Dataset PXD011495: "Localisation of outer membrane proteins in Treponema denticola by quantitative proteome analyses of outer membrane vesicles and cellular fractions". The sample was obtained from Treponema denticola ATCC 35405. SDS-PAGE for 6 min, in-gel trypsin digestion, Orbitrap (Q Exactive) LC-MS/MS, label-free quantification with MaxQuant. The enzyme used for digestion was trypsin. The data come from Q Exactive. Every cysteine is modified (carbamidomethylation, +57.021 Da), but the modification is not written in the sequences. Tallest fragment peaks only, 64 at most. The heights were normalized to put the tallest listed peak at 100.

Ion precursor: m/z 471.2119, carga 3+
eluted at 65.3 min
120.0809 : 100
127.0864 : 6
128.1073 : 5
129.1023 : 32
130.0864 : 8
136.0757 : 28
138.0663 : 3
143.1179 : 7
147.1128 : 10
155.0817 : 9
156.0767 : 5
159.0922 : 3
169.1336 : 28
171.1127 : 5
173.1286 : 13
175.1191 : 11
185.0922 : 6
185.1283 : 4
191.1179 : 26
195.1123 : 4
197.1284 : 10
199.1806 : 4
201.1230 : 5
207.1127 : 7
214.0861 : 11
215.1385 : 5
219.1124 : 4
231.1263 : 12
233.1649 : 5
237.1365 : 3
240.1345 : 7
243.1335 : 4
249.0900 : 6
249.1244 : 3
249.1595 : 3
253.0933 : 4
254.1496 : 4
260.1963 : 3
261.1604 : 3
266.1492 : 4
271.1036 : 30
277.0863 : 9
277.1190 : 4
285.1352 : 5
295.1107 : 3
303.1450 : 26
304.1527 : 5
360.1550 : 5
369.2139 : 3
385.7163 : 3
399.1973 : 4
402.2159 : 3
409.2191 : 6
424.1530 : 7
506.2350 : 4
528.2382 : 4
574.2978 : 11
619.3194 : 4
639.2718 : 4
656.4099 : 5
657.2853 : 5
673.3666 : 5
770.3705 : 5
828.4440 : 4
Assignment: AFM[Oxidation]EFLEEKHD
Confidence: 0.99
Mods: oxidation on M3 | Monoisotopic mass: 1410.6126 Da | Error: +0.9 ppm | Explained intensity: 33% | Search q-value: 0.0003 | Protein match: Phosphonopyruvate decarboxylase, putative (TDE_1414, Q73MU3) | Taxon: Treponema denticola
What each peak is: y2 271.1036, y3 399.1973, y4 528.2382, y5 657.2853, y6 770.3705, b2 219.1124, y2-H2O 253.0933, y5-H2O 639.2718, a2 191.1179, int(FM[Oxidation]E) 424.1530, Imm-F 120.0809